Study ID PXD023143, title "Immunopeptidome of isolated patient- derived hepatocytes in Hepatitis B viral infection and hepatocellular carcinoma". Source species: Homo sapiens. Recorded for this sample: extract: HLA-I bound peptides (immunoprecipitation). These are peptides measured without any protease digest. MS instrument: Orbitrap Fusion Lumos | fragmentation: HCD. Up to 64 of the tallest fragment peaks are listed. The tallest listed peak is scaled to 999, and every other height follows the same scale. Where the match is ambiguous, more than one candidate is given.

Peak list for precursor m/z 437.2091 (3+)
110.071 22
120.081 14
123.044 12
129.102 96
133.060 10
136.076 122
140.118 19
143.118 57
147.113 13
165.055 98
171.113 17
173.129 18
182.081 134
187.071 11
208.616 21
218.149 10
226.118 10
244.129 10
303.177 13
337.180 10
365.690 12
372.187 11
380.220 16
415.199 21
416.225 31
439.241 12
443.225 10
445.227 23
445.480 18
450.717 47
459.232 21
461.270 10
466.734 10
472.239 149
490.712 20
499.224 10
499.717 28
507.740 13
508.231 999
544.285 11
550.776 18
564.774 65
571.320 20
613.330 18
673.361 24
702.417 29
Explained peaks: 136.076 (imm. Y), 182.081 (y1), 187.071 (b2), 450.717 (b8(2+)), 499.224 (b9-H2O(2+)), 499.717 (b9-NH3(2+)), 508.231 (b9(2+)), 564.774 (b10(2+))
Putative peptide: GERTREGNDLY (prob. 90%)
Modifications: none; Formula: C53H84N18O21; Theoretical neutral mass: 1308.6058 Da; Precursor mass error: -0.3 ppm; Share of listed intensity explained: 60%; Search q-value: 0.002; Protein: ATP synthase F(1) complex subunit beta, mitochondrial (ATP5F1B, P06576); Protein positions: 237-247